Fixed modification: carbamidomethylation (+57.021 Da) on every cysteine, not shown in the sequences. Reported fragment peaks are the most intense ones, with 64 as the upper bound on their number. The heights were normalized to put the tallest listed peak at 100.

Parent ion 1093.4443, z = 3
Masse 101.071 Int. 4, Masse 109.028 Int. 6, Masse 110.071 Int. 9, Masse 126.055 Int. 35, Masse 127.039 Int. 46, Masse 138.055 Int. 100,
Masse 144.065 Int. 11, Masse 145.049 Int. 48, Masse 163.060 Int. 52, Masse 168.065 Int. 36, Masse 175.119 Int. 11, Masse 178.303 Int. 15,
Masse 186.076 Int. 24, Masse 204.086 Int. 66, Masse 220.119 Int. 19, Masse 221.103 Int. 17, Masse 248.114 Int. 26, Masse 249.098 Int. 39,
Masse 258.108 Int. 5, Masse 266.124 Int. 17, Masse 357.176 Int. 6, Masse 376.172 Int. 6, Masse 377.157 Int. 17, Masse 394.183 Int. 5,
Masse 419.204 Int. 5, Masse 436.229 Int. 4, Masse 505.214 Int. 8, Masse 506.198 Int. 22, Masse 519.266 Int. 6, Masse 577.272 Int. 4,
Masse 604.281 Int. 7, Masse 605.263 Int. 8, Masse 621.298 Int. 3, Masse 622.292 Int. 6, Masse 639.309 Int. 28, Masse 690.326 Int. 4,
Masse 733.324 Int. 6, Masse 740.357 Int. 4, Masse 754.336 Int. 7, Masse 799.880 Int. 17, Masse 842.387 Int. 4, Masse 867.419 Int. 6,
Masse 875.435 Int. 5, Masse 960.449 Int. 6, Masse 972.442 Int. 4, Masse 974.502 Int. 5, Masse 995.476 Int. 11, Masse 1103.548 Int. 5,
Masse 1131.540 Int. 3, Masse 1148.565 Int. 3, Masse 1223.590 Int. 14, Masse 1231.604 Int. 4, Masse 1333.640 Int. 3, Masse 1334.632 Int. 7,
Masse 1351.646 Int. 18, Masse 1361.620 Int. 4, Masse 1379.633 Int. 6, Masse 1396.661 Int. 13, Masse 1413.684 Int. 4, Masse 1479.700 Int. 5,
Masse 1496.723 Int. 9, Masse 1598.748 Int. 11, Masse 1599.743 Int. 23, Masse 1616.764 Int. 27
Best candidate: QHQEVQLDFN[Glycan:HexNAc2Hex9]R
Certainty: high, 90%
Theoretical neutral mass: 3277.3138 Da | Precursor error: -0.8 ppm | Share of listed intensity explained: 51% | Bond coverage: 5 of 10
Fragment matches: 175.119 = y1+ +R, 436.229 = y3+ +FN, 1148.565 = y9+, 266.124 = b2+ +QH, 394.183 = b3+ +Q, 622.292 = b5+ +EV, 419.204 = y3-NH3+, 1131.540 = y9-NH3+, 248.114 = b2-H2O+, 249.098 = b2-NH3+, 376.172 = b3-H2O+, 377.157 = b3-NH3+, 505.214 = b4-H2O+, 506.198 = b4-NH3+, 604.281 = b5-H2O+, 605.263 = b5-NH3+, 733.324 = b6-NH3+, 960.449 = b8-H2O+, 101.071 = a1+, 138.055 = oxonium HexNAc fragment, 144.065 = oxonium HexNAc fragment, 168.065 = oxonium HexNAc-2H2O, 186.076 = oxonium HexNAc-H2O, 204.086 = oxonium HexNAc, 1413.684 = Y0+, 1616.764 = Y1+, 258.108 = internal-QE, 357.176 = internal-QEV, 110.071 = Imm-H

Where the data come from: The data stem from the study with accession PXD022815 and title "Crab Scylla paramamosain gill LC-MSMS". The analysed material came from Scylla paramamosain. Enzyme used for proteolysis: trypsin. How were the spectra acquired? On Orbitrap Fusion Lumos, using HCD.